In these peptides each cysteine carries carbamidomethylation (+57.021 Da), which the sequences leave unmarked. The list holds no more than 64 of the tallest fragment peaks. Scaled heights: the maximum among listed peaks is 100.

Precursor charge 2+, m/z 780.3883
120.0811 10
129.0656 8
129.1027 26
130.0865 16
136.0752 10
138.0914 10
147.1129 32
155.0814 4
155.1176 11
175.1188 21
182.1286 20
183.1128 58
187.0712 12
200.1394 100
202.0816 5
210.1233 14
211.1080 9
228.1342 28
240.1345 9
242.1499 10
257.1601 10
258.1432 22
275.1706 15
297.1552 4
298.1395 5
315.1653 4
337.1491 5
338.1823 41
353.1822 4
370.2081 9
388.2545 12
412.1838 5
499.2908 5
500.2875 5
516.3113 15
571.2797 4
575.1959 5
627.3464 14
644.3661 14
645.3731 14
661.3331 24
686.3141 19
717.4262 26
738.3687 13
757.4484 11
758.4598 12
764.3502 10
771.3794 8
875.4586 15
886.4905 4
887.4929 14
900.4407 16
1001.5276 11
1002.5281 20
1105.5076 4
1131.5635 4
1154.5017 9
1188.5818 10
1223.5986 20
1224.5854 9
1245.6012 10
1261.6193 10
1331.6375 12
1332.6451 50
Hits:
* QVSGGEDEIQQLQK picked at isotope +1, 0.55
* QVSGGEDEIQ[Deamidated]QLQK, 0.30
Source protein: Nipped-B-like protein (NIPBL, Q6KC79); Position in protein: 1640-1653; Taxon: Homo sapiens
Fragment ions (first sequence):
- y1, 147.1129
- y2, 275.1706
- y3, 388.2545
- y4, 516.3113
- y5, 644.3661
- y6, 757.4484
- y7, 886.4905
- y8, 1001.5276
- y12, 1331.6375
- b2, 228.1342
- b3, 315.1653
- y1-H2O, 129.1027
- y1-NH3, 130.0865
- y2-H2O, 257.1601
- y2-NH3, 258.1432
- y4-NH3, 499.2908
- y5-NH3, 627.3464
- b2-H2O, 210.1233
- b2-NH3, 211.1080
- b3-H2O, 297.1552
- b3-NH3, 298.1395
- b5-NH3, 412.1838
- b11-NH3, 1154.5017
- a2, 200.1394
- precursor-NH3++, 771.3794
- internal-SGG, 202.0816
- internal-IQQ, 370.2081
- y5 isotope, 645.3731
- y7 isotope, 887.4929
- y8 isotope, 1002.5281
- y12 isotope, 1332.6451

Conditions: The sample material stems from Homo sapiens. Conditions of this sample: material: cell line; strain: JHOS4. The digest was prepared with trypsin. The method of fragmentation was HCD.